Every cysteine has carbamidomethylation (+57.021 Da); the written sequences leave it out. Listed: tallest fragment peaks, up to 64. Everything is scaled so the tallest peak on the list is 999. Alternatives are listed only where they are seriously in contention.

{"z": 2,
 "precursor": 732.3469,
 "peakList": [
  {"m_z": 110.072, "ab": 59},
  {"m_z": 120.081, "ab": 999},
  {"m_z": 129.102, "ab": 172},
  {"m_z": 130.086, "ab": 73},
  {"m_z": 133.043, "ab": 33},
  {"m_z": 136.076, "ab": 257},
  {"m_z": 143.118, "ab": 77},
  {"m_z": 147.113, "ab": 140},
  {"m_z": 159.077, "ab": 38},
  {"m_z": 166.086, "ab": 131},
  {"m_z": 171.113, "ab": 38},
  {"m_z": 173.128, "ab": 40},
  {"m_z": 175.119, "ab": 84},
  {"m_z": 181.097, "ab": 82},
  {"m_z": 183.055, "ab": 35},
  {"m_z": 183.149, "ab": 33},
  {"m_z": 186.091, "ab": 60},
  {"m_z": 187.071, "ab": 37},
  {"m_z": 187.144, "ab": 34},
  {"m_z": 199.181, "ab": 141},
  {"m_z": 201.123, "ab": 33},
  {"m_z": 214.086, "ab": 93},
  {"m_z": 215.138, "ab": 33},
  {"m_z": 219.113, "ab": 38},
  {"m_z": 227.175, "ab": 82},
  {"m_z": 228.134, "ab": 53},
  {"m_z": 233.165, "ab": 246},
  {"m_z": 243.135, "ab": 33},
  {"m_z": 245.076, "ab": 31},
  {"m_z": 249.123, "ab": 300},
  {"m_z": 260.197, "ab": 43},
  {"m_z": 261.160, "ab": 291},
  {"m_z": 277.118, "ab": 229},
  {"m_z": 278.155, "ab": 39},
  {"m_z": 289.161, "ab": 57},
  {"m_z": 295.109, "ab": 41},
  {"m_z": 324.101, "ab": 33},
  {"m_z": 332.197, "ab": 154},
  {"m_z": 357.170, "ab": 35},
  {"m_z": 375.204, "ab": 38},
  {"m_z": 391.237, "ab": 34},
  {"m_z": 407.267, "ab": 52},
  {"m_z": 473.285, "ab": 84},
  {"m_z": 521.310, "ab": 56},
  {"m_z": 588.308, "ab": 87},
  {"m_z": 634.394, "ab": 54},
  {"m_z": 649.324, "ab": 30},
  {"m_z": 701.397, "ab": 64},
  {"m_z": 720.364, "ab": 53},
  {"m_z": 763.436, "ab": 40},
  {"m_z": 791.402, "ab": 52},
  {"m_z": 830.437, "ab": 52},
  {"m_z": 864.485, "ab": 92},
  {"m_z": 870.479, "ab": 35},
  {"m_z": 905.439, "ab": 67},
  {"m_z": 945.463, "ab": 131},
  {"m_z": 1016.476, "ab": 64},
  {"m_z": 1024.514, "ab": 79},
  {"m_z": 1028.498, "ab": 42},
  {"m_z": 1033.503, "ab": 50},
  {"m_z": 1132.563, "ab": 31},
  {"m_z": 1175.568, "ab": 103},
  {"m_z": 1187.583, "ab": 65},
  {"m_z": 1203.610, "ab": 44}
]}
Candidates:
#1 FEYCTELNFLK, probability 99%
Mods: only the fixed ones | Elemental formula: C68H98N14O20S | Mass error: -0.7 ppm | Backbone bonds with an ion: 9 of 10
Annotation: imm. F = 120.081 | y1-H2O = 129.102 | y1-NH3 = 130.086 | imm. C(cam) = 133.043 | imm. Y = 136.076 | y1 = 147.113 | EL-CO internal = 215.138 | LN internal = 228.134 | FL-CO internal = 233.165 | EL internal = 243.135 | a2 = 249.123 | y2 = 260.197 | FL internal = 261.160 | b2 = 277.118 | YC internal = 324.101 | LNF internal = 375.204 | y3 = 407.267 | y4 = 521.310 | y5 = 634.394 | y6 = 763.436 | y7 = 864.485 | y8 = 1024.514 | y9 = 1187.583

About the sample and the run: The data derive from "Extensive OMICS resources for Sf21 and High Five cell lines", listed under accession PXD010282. Organisms in this study: Spodoptera frugiperda and Trichoplusia ni. For digestion, trypsin was used. Fragments with a clear isotope pattern were recalculated as singly charged ions.